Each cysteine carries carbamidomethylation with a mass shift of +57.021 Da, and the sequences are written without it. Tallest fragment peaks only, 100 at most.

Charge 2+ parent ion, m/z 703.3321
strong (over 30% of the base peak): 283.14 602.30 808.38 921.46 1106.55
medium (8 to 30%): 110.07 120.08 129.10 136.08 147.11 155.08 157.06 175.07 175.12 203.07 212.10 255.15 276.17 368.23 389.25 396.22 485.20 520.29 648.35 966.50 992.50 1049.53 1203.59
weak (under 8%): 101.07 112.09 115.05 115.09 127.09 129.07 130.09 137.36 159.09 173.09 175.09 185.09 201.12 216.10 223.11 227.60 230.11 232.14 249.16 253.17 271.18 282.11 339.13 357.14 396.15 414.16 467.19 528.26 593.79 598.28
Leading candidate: SDPGGALCQMLTR
Confidence in the match: 0.99
Next best: none
Chemical formula: C56H96N18O20S2 | Mass error: +0.5 ppm | Explained intensity: 78% | Bonds covered: 11 of 12
Interpreted peaks: 175.12 [y1] | 276.17 [y2] | 389.25 [y3] | 520.29 [y4] | 648.35 [y5] | 808.38 [y6] | 921.46 [y7] | 992.50 [y8] | 1049.53 [y9] | 1106.55 [y10] | 1203.59 [y11] | 602.30 [y11(2+)] | 203.07 [b2] | 357.14 [b4] | 414.16 [b5] | 485.20 [b6] | 598.28 [b7] | 593.79 [y11-NH3(2+)] | 282.11 [b3-H2O] | 339.13 [b4-H2O] | 396.15 [b5-H2O] | 467.19 [b6-H2O] | 175.07 [a2] | 115.05 [internal GG] | 127.09 [internal PG-CO] | 129.07 [internal GA] | 155.08 [internal PG] | 212.10 [internal PGG] | 283.14 [internal PGGA] | 396.22 [internal PGGAL] | 101.07 [immonium Q] | 112.09 [immonium R-NH3]

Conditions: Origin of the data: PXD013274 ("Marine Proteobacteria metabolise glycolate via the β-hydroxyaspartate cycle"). The sample analysed here came from Paracoccus denitrificans PD1222. Sample details: strain: PD1222; material: cells; time: mid-exponential phase; extract: SDS lysate, tryptic peptides (SP3). The sample was digested using trypsin. Instrument used: Q Exactive.